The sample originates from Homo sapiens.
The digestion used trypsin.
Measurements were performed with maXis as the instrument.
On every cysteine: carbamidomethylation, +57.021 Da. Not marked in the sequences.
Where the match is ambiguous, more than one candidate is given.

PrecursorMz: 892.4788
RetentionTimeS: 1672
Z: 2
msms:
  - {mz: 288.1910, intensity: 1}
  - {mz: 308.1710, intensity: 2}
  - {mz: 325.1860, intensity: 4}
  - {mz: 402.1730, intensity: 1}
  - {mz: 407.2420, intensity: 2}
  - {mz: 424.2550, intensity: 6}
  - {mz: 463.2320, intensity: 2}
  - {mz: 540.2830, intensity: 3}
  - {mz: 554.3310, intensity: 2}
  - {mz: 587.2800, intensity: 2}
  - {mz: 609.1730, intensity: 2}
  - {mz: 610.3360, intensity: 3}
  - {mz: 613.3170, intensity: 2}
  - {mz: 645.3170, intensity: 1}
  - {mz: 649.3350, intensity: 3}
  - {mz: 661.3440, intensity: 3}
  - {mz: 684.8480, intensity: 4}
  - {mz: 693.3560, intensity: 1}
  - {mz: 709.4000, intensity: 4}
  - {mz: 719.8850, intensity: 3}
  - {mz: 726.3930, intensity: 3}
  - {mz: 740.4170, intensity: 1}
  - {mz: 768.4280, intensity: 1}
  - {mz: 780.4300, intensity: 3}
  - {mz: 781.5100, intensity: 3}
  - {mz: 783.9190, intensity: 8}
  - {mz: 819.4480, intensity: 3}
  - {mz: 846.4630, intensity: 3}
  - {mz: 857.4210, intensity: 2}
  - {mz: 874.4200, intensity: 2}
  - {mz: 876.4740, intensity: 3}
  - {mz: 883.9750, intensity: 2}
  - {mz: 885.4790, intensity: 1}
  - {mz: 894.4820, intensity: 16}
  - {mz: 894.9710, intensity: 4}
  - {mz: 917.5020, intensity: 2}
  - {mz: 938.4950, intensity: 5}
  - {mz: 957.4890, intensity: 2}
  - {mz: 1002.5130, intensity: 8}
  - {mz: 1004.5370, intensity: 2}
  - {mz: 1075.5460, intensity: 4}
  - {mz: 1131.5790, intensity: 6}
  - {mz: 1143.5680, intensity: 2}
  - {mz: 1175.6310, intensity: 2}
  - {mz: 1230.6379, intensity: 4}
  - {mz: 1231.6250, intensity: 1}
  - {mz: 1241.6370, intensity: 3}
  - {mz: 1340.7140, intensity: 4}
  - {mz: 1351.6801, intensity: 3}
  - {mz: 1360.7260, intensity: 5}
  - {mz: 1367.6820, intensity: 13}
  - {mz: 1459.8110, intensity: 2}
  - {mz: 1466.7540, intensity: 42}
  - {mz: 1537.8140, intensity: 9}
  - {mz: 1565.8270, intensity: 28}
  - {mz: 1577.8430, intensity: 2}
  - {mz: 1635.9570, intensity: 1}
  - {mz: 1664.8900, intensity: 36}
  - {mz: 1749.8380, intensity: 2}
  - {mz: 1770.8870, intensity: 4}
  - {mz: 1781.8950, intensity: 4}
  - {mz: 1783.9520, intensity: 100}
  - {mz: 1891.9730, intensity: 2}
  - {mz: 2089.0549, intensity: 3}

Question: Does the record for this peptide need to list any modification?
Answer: None.

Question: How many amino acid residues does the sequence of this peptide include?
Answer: Residue count: 16.

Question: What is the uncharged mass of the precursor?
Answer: 1782.943 Da, obtained as 2 × (m/z − 1.00728).

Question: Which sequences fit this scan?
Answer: NPLVWVHASPEHVVVT
Match probability: 99%

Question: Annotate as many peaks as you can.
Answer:
308.17 internal VHA
325.19 b3
424.26 b4
463.23 internal PEHV
554.33 y5
610.34 b5
709.40 b6
780.43 y7
846.46 b7
883.98 prec-NH3(2+)
917.50 b8
938.50 y9
1004.54 b9
1075.55 y10
1230.64 b11
1367.68 b12
1466.75 b13
1565.83 b14
1664.89 b15
1783.95 prec

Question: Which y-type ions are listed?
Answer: y5, y7, y9 and y10.

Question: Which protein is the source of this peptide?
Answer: Inter-alpha-trypsin inhibitor heavy chain H4 (ITIH4, Q14624), residues 789 to 804.